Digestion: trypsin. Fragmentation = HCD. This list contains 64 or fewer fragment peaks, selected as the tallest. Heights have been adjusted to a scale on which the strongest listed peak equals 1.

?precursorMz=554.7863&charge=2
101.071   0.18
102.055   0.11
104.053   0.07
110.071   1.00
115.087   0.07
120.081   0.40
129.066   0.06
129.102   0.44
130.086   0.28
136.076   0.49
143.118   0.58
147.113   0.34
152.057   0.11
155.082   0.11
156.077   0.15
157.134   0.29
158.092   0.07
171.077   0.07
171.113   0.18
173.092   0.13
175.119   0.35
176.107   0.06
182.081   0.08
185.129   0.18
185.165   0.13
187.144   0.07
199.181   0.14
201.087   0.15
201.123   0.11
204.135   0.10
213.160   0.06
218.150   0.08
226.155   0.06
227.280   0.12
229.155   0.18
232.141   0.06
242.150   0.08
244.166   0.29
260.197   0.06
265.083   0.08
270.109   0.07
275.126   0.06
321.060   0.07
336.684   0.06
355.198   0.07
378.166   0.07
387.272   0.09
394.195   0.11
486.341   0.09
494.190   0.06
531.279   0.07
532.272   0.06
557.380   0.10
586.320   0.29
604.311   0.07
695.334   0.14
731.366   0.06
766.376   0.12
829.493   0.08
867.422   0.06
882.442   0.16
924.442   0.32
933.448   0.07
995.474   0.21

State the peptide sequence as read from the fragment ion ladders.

Precursor m/z = 554.7863, charge = 2+, neutral mass = 1107.558 Da.

y series, reading in from the C-terminus, initial value water plus a proton (19.018):
y1 175.119: +156.101 = R
y(n) 532.272: +357.153 = an unresolved gap
y(n) 695.334: +163.062 = Y
y(n) 766.376: +71.042 = A
y(n) 867.422: +101.046 = T
y(n) 924.442: +57.020 = G
y(n) 995.474: +71.032 = A
From the final y ion to the whole peptide (MH+): 113.09 = L/I

b ladder, read from the N-terminal end, beginning with a proton (1.007):
b2 185.129: +184.122 = a mass that would fit A + L/I
b3 242.150: +57.021 = G

What the steps support is LAGTAY[357.153 Da]R; they leave the rest open. I and L are not distinguished.

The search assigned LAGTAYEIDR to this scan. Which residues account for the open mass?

The gap of 357.153 is EID, calculated 357.154.
The peptide's calculated mass is 1107.556 Da.

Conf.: 0.99
Identified fragments: 102.055 [E immonium], 136.076 [Y immonium], 157.134 [a2], 158.092 [y1-NH3], 175.119 [y1], 185.129 [b2], 242.150 [b3], 532.272 [y4], 695.334 [y5], 766.376 [y6], 867.422 [y7], 924.442 [y8], 995.474 [y9]